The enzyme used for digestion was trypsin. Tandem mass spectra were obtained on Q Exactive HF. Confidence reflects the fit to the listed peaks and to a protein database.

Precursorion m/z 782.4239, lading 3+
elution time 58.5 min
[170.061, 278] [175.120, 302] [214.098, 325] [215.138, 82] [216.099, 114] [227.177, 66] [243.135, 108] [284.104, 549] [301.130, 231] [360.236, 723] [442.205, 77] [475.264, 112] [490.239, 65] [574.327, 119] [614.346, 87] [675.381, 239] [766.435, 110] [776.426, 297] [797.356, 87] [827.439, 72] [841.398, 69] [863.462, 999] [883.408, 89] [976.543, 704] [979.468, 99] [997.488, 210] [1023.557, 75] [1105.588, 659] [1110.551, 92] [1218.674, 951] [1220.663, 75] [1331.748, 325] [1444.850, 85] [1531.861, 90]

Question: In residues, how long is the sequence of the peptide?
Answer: A total of 21 residues.

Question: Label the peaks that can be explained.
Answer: y1 = 175.120; internal LE-28 = 215.138; internal NT = 216.099; internal LI = 227.177; internal LE = 243.135; b2-17 = 284.104; b2 = 301.130; y3 = 360.236; y4 = 475.264; y5 = 574.327; y6 = 675.381; y14^2 = 766.435; y7 = 776.426; b7-17 = 797.356; y8 = 863.462; b8-18 = 883.408; y9 = 976.543; b9-17 = 997.488; y10 = 1105.588; b10-17 = 1110.551; y11 = 1218.674; y12 = 1331.748; y13 = 1444.850; y14 = 1531.861

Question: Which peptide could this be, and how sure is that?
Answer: WNTNLNASLILELSTTVDGKR
Probability: 0.99

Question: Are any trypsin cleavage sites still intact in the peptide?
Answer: Missed after K20; count 1.

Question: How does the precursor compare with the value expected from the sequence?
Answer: Against the calculated m/z of 782.4202, the error is +4.8 ppm.